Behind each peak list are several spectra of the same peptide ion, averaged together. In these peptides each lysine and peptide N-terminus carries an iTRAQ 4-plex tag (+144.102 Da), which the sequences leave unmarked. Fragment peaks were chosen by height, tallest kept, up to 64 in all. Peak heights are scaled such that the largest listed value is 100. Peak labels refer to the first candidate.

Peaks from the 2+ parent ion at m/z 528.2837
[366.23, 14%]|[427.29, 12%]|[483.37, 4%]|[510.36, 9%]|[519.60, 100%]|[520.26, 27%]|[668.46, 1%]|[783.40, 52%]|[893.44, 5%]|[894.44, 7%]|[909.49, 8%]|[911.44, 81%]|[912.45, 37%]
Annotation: 427.29 -> b3-H2O, 519.60 -> parent-H2O++, 520.26 -> parent-NH3++, 783.40 -> y7
Candidate sequences:
1. QATYTTAR, 60%

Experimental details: Taxon: Arabidopsis thaliana. The peptide ions were fragmented by CID. The fragment scans are low resolution (about ±0.5 m/z).